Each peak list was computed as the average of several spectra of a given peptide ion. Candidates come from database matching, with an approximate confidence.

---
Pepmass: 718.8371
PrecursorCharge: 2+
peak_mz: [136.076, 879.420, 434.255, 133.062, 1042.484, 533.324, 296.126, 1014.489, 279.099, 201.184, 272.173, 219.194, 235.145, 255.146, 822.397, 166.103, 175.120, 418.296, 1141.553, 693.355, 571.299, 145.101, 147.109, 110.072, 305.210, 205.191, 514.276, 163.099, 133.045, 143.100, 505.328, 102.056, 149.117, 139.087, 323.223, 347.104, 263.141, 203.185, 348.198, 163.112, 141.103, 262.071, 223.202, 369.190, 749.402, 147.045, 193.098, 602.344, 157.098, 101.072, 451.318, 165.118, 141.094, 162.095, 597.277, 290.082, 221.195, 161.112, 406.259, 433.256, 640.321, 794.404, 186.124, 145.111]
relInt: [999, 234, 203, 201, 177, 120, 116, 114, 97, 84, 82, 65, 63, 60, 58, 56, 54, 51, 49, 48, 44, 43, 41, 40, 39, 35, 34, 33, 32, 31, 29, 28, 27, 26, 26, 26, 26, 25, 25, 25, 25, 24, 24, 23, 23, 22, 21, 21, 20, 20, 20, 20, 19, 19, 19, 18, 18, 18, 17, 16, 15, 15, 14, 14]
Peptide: (+304.21)-EVC(+57.02)EGYVYN (confidence 99%)
Modifications: an iTRAQ 8-plex tag on the N-terminus and carbamidomethylation on C3 | Chemical formula: C56[13C]7H93N14[15N]O21S | Intensity explained: 67% | Species: Escherichia coli | Order not shown by the fragments: none
Peak assignments:
y1: 133.06
y2: 296.13
b1: 434.26
b2: 533.32
b3: 693.36
b4: 822.40
b5: 879.42
b6: 1042.48
b7: 1141.55
y2-NH3: 279.10
a1: 406.26
a2: 505.33
a4: 794.40
a6: 1014.49
YV-CO internal: 235.15
YV internal: 263.14
C(+57.02)E internal: 290.08
C(+57.02)EG internal: 347.10
immonium E: 102.06
immonium C(cam): 133.05
immonium Y: 136.08
whole tag: 305.21

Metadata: Organism: Escherichia coli. Fragmentation was done with HCD.